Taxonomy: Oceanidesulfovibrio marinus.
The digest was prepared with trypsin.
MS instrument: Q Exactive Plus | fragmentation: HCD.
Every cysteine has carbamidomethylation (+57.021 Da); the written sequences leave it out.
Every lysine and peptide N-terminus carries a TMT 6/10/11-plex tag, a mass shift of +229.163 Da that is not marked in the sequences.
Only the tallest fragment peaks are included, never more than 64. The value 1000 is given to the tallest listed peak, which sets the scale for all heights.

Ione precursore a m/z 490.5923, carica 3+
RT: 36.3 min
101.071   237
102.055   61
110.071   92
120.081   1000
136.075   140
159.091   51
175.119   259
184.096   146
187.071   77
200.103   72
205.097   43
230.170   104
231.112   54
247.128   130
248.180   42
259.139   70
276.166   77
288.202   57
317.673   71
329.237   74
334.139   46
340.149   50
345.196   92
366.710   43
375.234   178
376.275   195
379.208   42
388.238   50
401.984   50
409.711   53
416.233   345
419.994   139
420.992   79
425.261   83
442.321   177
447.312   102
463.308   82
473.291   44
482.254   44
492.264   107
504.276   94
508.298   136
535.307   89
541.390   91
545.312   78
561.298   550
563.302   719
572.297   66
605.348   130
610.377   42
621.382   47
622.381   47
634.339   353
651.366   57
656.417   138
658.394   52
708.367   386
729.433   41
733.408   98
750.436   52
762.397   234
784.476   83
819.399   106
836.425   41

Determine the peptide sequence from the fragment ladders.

A neutral mass of 1468.755 Da follows from the precursor at m/z 490.5923 with charge 3+.

We read the y series from the C-terminus, starting from water plus a proton (19.018):
y1 175.119: +156.101 = R
y2 276.166: +101.047 = T
y3 375.234: +99.068 = V
y4 504.276: +129.042 = E
y5 561.298: +57.022 = G
y6 708.367: +147.069 = F
y7 836.425: +128.058 = Q
Intact peptide (MH+) less the final y ion: 633.34 = an open gap

b ions: N-terminus first, starting mass one proton (1.007):
b1 345.196: +344.189 = D with the terminal +229.16
b2 416.233: +71.037 = A
b3 563.302: +147.069 = F
b4 634.339: +71.037 = A
b5 762.397: +128.058 = Q

The spectrum matches DAFAQFGEVTR, whose calculated mass is 1468.751 Da.

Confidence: very strong
Peaks accounted for:
175.119	y1
276.166	y2
375.234	y3
504.276	y4
561.298	y5
708.367	y6
836.425	y7
345.196	b1
416.233	b2
563.302	b3
634.339	b4
762.397	b5
259.139	y2-NH3
819.399	y7-NH3
409.711	y7-H2O²⁺
388.238	a2
535.307	a3
187.071	internal-GE
200.103	internal-AQ
205.097	internal-FG
334.139	internal-FGE
101.071	imm(Q)
102.055	imm(E)
120.081	imm(F)
230.170	intact tag